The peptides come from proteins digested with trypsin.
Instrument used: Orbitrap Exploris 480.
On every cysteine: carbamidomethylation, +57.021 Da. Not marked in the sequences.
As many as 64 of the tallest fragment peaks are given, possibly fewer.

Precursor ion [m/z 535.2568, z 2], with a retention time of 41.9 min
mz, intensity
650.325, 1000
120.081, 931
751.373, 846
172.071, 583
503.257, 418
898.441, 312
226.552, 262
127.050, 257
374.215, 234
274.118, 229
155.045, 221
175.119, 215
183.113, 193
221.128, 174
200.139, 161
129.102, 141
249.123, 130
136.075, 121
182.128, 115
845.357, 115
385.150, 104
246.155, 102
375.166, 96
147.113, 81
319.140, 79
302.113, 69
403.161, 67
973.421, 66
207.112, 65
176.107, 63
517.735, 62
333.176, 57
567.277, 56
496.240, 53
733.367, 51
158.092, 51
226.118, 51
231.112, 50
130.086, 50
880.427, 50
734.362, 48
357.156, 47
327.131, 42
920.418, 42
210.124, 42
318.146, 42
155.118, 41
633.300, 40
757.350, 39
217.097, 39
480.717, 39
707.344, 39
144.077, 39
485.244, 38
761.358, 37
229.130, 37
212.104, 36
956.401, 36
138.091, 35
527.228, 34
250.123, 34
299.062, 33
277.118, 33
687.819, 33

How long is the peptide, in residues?
The peptide has 9 residues.

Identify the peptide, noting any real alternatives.
1. GNFTFEQAR - 99%

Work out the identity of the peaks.
immonium F	120.081
a(2)+	144.077
b(2)-NH3+	155.045
y(1)-NH3+	158.092
b(2)+	172.071
y(1)+	175.119
internal-FT-CO	221.128
y(2)-NH3+	229.130
internal-FT-H2O	231.112
y(2)+	246.155
internal-FT	249.123
internal-FE	277.118
b(3)-NH3+	302.113
b(3)+	319.140
y(3)+	374.215
b(4)-NH3+	403.161
y(4)-H2O+	485.244
y(4)+	503.257
y(5)-NH3+	633.300
y(5)+	650.325
y(6)-H2O+	733.367
y(6)+	751.373
y(7)-H2O+	880.427
y(7)+	898.441

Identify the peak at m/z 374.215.
m/z 374.215 is identified as y(3)+, representing the last 3 residues (QAR), charge 1+.